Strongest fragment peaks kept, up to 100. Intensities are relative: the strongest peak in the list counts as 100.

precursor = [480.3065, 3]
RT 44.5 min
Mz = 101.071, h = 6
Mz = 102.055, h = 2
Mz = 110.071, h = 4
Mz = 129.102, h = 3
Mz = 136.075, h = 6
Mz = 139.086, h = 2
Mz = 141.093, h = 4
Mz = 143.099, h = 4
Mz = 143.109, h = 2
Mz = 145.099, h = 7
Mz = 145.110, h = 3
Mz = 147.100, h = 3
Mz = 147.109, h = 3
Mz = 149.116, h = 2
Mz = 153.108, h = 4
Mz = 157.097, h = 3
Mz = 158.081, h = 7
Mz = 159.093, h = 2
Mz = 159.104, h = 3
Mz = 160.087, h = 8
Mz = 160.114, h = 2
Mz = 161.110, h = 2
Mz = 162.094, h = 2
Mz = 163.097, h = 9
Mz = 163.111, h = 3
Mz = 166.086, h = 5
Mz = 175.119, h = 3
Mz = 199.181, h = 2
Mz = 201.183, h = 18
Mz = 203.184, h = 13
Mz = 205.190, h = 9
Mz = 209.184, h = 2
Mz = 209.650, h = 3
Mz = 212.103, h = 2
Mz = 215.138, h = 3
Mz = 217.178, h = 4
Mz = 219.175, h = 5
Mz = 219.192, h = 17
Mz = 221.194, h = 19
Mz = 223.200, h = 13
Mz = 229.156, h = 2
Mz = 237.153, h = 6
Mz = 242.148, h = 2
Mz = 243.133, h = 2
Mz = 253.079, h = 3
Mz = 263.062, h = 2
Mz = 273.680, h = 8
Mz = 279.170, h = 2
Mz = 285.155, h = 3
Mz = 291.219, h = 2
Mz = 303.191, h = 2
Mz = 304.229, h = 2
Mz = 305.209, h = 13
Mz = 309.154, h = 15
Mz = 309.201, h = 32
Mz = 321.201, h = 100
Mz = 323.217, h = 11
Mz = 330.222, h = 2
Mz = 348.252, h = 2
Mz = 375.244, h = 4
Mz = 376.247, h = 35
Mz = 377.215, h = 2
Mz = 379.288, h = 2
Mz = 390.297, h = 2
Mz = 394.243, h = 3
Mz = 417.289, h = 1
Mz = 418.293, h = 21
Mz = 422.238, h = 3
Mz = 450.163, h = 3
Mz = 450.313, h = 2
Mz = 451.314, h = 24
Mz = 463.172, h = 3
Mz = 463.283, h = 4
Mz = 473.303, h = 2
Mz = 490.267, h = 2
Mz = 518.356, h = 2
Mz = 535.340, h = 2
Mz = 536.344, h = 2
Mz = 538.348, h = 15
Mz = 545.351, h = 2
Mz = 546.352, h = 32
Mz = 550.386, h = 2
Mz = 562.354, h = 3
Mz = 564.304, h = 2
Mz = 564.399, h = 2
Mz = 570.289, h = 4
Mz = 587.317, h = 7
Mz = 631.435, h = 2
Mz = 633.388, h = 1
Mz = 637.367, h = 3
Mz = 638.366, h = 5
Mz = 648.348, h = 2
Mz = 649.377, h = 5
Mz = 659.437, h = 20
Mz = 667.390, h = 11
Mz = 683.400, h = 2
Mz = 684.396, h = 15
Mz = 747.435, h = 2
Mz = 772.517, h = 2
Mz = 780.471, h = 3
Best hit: [iTRAQ8plex]-IQLLESK[iTRAQ8plex] 99%
PTMs: an iTRAQ 8-plex tag on the N-terminus and an iTRAQ 8-plex tag on K7; Molecular formula: C51[13C]14H115N15[15N]2O18; Mass error: -2.8 ppm; Explained intensity: 23%; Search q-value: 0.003; Taxon: Penaeus vannamei
Annotation: imm Q at 101.071 | imm E at 102.055 | whole tag at 305.209 | a1 at 390.297 | b1 at 418.293 | y1 at 451.314 | a2 at 518.356 | y2 at 538.348 | b2 at 546.352 | a3 at 631.435 | y3-H2O at 649.377 | b3 at 659.437 | y3 at 667.390 | b4 at 772.517 | y4 at 780.471

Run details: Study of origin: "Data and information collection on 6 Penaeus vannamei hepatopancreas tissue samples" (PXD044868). Sample species: Penaeus vannamei. Experimental condition: material: hepatopancreas; treatment: white spot syndrome virus infection; time: 12 h post infection. Digestion of the proteins employed trypsin. The mass spectrometer used for acquisition was Q Exactive HF.